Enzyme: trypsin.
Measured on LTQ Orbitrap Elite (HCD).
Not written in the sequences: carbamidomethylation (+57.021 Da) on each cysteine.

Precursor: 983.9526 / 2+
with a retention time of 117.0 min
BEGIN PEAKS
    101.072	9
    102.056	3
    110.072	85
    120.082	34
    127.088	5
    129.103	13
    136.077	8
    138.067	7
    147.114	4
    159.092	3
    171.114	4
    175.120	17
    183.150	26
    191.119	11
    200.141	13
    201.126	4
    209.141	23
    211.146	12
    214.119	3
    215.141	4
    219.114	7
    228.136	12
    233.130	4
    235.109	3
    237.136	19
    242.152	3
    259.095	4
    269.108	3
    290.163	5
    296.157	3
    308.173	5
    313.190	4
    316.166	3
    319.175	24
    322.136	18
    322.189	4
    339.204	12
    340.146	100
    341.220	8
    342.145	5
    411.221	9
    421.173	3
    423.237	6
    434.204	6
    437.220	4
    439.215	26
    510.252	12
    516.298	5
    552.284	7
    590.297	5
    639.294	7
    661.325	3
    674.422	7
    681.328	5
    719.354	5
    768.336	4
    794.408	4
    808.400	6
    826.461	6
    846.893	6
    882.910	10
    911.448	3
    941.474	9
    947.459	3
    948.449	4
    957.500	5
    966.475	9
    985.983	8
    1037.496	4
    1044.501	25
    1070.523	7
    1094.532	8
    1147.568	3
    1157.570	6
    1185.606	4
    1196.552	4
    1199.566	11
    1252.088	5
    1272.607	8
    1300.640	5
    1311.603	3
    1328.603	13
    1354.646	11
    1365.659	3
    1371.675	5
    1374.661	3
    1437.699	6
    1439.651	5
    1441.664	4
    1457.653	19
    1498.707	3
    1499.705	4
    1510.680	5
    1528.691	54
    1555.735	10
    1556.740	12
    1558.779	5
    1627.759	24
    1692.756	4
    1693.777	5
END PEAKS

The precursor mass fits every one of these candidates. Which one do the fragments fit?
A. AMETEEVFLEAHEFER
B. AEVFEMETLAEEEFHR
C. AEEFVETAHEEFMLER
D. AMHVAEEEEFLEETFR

It's D: AMHVAEEEEFLEETFR. Compare the matched b and y ions: 2 for A, 1 for B, 1 for C and 19 for D.

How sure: 99%
Fragment assignments: 102.056 is imm E | 110.072 is imm H | 120.082 is imm F | 171.114 is int VA | 175.120 is y1 | 209.141 is int HV-28 | 237.136 is int HV | 259.095 is int EE | 269.108 is int MH | 308.173 is int HVA | 322.136 is b3-18 | 322.189 is y2 | 340.146 is b3 | 411.221 is a4 | 423.237 is y3 | 437.220 is int HVAE | 439.215 is b4 | 510.252 is b5 | 552.284 is y4 | 639.294 is b6 | 681.328 is y5 | 768.336 is b7 | 794.408 is y6 | 882.910 is y14^2 | 941.474 is y7 | 1070.523 is y8 | 1199.566 is y9 | 1328.603 is y10 | 1439.651 is y11-18 | 1457.653 is y11 | 1510.680 is y12-18 | 1528.691 is y12 | 1627.759 is y13
Probably mixed in: AFPLQTNLEEIHGGSPYGAGTFAGVDGSR (3+), giving 219.114 is b2 | 316.166 is b3 | 319.175 is y3 | 434.204 is y4 | 590.297 is y6 | 808.400 is y8 | 966.475 is y10 | 1094.532 is y12 | 1354.646 is y14 | 1498.707 is y16